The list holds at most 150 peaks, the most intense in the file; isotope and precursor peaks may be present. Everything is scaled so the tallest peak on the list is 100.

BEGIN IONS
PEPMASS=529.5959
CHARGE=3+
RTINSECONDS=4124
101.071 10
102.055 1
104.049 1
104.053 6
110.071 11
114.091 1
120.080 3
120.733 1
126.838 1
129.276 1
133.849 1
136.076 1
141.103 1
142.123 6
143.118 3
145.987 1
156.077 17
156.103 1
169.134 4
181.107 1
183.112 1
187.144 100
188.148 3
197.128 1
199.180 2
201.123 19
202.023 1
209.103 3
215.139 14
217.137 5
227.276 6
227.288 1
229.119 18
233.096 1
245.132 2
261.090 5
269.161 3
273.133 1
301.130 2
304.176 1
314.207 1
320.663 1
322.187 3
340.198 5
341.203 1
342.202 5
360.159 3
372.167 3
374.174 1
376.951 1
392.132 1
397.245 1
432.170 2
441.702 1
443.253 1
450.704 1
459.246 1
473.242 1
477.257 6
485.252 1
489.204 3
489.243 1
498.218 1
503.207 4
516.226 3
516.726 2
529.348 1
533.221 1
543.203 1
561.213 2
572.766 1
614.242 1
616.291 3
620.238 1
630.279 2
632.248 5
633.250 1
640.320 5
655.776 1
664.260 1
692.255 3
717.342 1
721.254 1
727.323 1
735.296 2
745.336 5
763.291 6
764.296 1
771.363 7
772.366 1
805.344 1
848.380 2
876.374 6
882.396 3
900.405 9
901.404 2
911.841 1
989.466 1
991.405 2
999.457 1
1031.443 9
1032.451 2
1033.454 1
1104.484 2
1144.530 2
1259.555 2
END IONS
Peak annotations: 156.077 y1 +H; 269.161 y2 +L; 340.198 y3 +A; 477.257 y4 +H; 640.320 y5 +Y; 320.663 y5++; 771.363 y6 +M; 900.405 y7 +E; 450.704 y7++; 1031.443 y8 +M; 516.226 y8++; 1144.530 y9 +I; 572.766 y9++; 1259.555 y10 +D; 630.279 y10++; 215.139 b2 +TI; 443.253 b4 +ID; 322.187 y3-H2O; 459.246 y4-H2O; 882.396 y7-H2O; 441.702 y7-H2O++; 197.128 b2-H2O; 187.144 a2; 181.107 internal HA-CO; 201.123 internal ID-CO; 209.103 internal HA; 217.137 internal IM-CO; 229.119 internal ID; 233.096 internal ME-CO; 245.132 internal IM; 261.090 internal ME; 273.133 internal YH-CO; 301.130 internal YH; 342.202 internal IID; 360.159 internal DIM; 372.167 internal YHA; 374.174 internal IME; 392.132 internal MEM; 432.170 internal MYH; 473.242 internal IDIM; 485.252 internal YHAL; 489.204 internal DIME; 503.207 internal MYHA; 561.213 internal EMYH; 102.055 immonium E; 104.053 immonium M; 110.071 immonium H; 136.076 immonium Y; 188.148 a2 13C; 341.203 y3 13C; 516.726 y8++ 13C; 772.366 y6 13C; 901.404 y7 13C; 1032.451 y8 13C; 1033.454 y8 13C2
Hits:
  TIIDIMEMYHALH (0.99)
Mods: none
Monoisotopic mass: 1585.7633 Da
Precursor error: +1.6 ppm
Share of listed intensity explained: 76%
Bond coverage: 11 of 12
Cleavage: one end was not made by the enzyme
Residues whose order the peaks leave open: T1-I2

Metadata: Cleavage enzyme: trypsin. Which fragmentation method? HCD.